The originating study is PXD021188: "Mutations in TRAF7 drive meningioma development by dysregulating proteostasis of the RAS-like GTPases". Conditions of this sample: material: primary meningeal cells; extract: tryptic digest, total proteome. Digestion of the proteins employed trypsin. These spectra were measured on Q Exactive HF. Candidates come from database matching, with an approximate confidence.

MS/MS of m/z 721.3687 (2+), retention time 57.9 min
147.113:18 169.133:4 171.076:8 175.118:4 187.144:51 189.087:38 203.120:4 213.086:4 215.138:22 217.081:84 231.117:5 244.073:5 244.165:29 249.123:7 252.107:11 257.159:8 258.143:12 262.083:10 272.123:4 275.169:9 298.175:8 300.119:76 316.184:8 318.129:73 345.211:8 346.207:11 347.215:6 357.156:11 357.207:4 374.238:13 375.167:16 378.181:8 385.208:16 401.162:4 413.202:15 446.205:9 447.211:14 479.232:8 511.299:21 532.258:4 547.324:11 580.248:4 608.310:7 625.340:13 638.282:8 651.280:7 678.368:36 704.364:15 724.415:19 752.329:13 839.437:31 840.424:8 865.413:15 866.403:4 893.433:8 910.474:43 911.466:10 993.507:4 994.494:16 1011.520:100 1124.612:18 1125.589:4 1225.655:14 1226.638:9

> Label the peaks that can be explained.
y1 +K (147.11), y3 +NL (374.24), y4 +H (511.30), y5 +N (625.34), y6 +V (724.42), y7 +D (839.44), y8 +A (910.47), y9 +T (1011.52), y10 +I (1124.61), y11 +T (1225.66), b2 +SE (217.08), b3 +T (318.13), b5 +IT (532.26), y3-NH3 (357.21), y5-NH3 (608.31), y9-H2O (993.51), y9-NH3 (994.49), b3-H2O (300.12), b4-H2O (413.20), a2 (189.09), int. TI-CO (187.14), int. TI (215.14), int. NH (252.11), int. TIT-H2O (298.18), int. TIT (316.18), int. NHNL (479.23)

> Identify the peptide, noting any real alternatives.
SETITADVNHNLK
Match confidence: 99%

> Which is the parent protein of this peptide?
UDP-N-acetylhexosamine pyrophosphorylase (UAP1, Q16222), residues 460 to 472.

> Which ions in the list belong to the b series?
b2, b3 and b5.